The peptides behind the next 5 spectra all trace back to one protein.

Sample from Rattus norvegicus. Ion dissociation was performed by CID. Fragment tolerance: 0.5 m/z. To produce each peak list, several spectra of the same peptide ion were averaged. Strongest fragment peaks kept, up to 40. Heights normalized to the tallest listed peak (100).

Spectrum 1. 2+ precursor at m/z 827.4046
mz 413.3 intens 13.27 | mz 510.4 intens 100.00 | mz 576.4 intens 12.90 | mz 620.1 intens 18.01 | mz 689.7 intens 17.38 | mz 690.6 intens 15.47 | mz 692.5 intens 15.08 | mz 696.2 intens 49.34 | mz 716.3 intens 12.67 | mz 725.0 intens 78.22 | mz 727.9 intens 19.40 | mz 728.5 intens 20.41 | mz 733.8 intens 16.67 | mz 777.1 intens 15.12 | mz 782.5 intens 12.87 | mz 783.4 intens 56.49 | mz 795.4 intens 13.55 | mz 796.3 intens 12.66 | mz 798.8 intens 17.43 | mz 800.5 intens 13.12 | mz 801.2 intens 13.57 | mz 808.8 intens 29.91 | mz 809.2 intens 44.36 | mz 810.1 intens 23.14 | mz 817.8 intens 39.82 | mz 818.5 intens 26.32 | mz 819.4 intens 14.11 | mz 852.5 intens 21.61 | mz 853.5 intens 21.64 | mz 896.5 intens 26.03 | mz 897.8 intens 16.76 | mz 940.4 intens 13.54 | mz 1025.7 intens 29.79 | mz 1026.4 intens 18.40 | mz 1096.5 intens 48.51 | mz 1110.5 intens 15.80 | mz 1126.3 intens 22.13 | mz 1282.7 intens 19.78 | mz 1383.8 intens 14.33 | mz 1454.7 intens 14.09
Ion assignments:
510.4	y4
783.4	y6
696.2	y5
1096.5	y9
1025.7	y8
818.5	p-H2O++
896.5	y7
853.5	b8-H2O
1282.7	y10
727.9	y12++
692.5	y11++
1383.8	y11
1454.7	y12
940.4	b9-H2O
413.3	y3
Proposed sequence: AQATWAELSWPHEK
Certainty: 99%

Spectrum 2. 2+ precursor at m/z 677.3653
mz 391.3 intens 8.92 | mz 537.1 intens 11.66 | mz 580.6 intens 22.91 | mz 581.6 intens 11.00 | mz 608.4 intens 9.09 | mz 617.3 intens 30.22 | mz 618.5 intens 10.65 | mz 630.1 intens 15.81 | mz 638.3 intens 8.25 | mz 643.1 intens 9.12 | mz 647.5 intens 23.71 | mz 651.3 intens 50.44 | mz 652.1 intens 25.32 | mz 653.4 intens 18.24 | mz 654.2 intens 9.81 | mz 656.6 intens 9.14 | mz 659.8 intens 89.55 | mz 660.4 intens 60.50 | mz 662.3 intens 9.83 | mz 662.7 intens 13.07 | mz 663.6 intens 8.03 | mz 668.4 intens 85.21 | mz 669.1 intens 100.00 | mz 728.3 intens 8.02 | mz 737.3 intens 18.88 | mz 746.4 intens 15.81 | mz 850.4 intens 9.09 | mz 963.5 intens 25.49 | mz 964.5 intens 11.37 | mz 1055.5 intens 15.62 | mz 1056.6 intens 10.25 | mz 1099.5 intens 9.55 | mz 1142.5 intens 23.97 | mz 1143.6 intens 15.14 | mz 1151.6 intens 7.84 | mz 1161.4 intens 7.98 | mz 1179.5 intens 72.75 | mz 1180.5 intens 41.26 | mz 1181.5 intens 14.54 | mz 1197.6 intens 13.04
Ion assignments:
668.4	p-H2O++
1179.5	b11
1180.5	b11 iso1
617.3	y5
963.5	b9
737.3	b7
746.4	y6
1055.5	y9-NH3
964.5	b9 iso1
1056.6	y9-NH3 iso1
608.4	b6
850.4	b8
728.3	y6-H2O
1161.4	b11-H2O
1151.6	a11
Proposed sequence: GHSGIRELISER
Certainty: 99%

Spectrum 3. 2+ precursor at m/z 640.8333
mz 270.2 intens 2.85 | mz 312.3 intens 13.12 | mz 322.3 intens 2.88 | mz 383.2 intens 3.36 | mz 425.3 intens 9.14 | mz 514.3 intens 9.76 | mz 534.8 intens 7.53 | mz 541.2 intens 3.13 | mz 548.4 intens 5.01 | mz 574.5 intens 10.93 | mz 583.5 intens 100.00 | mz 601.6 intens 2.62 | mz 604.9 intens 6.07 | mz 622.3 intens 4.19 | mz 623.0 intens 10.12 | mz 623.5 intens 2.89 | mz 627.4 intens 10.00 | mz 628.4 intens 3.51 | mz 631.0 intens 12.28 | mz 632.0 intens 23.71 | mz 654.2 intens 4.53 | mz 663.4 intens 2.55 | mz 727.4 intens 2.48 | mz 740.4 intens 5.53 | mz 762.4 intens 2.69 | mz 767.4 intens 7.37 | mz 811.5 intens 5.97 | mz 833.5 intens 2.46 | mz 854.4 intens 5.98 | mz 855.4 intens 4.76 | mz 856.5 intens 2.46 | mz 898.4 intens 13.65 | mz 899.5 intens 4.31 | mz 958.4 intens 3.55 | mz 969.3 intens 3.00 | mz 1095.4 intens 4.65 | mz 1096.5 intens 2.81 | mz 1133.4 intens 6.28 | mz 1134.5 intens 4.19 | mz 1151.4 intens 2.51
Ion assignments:
583.5	y11++
632.0	p-H2O++
898.4	y8
312.3	y2
574.5	y11-H2O++
627.4	y5
514.3	y4
534.8	y10++
767.4	b8
854.4	b9
811.5	y7
740.4	y6
654.2	b7
899.5	y8 iso1
628.4	y5 iso1
383.2	b4
541.2	b6
969.3	b10
270.2	b3
Proposed sequence: DPGLSALLSDHR
Certainty: 99%

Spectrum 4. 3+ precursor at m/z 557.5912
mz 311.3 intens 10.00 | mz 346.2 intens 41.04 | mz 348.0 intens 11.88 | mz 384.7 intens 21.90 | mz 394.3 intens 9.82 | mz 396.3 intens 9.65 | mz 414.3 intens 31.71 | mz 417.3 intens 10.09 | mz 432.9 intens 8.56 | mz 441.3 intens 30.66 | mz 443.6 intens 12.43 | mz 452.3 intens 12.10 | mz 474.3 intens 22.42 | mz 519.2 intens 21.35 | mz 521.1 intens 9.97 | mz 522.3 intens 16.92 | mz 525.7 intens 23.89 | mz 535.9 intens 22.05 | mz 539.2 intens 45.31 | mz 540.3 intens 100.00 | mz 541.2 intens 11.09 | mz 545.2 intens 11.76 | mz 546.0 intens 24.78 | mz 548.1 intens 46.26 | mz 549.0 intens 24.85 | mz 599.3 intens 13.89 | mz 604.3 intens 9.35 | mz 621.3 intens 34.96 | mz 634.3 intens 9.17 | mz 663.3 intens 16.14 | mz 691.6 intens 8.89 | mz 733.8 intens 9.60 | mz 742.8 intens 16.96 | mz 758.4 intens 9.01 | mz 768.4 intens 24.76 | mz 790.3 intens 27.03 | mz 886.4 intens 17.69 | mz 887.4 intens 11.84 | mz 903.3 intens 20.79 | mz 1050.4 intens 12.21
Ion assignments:
346.2	y3
621.3	y5
441.3	y7++
790.3	b8
768.4	y6
525.7	b10++
474.3	y4
384.7	y6++
519.2	y9++
903.3	b9
886.4	b9-NH3
742.8	y13++
663.3	b12++
599.3	b11++
1050.4	b10
452.3	b9++
887.4	b9-NH3 iso1
311.3	y5++
604.3	y5-NH3
634.3	b6
Proposed sequence: GECQSEGVLFFQGNR
Certainty: 99%

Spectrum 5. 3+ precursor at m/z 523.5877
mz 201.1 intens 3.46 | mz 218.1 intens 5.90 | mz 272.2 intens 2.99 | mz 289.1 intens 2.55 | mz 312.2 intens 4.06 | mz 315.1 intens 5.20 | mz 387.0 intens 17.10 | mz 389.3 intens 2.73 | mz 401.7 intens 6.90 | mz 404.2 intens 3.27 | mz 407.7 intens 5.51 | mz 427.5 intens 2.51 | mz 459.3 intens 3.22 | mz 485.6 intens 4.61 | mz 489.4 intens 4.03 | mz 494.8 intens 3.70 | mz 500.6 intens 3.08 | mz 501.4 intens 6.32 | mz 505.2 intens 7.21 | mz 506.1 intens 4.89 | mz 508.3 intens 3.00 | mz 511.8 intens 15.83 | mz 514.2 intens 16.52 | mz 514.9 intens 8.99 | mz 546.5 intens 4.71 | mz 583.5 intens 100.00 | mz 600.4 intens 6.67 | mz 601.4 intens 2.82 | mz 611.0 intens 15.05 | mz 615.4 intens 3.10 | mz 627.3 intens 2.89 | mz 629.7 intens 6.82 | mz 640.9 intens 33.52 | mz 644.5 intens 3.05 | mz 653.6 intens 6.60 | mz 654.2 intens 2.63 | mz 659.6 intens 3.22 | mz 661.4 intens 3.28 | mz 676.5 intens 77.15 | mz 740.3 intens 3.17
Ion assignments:
583.5	y11++
676.5	y13++
640.9	y12++
387.0	b4-NH3
514.2	y4
218.1	b2
312.2	y2
201.1	b2-NH3
404.2	b4
627.3	y5
289.1	b3
Proposed sequence: CNADPGLSALLSDHR
Certainty: 99%

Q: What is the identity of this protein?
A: Hemopexin (Hpx, P20059).

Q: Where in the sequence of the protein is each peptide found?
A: GHSGIRELISER (78-89), GECQSEGVLFFQGNR (151-165), CNADPGLSALLSDHR (255-269), DPGLSALLSDHR (258-269), AQATWAELSWPHEK (387-400).

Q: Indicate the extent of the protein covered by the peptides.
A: Sequence coverage is 12% (56 of 460 residues).